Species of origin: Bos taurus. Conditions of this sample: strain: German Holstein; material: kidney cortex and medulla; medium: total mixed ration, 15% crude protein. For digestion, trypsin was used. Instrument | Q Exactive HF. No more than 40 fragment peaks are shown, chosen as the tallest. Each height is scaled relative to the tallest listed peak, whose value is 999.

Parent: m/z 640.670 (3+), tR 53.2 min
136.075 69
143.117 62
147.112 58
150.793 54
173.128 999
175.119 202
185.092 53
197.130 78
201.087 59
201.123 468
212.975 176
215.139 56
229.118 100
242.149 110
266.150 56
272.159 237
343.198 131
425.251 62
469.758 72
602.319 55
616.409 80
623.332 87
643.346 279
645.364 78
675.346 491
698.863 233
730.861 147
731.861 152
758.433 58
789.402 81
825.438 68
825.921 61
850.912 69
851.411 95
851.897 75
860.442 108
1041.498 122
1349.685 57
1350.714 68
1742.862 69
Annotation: y1 +R (175.12); y5 (645.36); y11 (1349.69); y11++ (675.35); y13++ +VE (789.40); y15++ +AA (860.44); b2 +SL (201.12); b3 +A (272.16); b4 +A (343.20); y11-CH4SO++ (643.35); y12-H2O++ (730.86); a2 (173.13); internal PS (185.09); internal VE (229.12); internal AAV (242.15)
Candidate peptides:
1) SLAAVEPSM(+15.99)M(+15.99)LLENVKR (0.90)
Chemical formula: C81H142N22O27S2
Monoisotopic mass: 1918.9856 Da
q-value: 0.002
From protein: Family with sequence similarity 151 member B (FAM151B, A0A3Q1N8K4)
Protein positions: 119-135
Species: Bos taurus
Precursor neutral mass: 1918.988 Da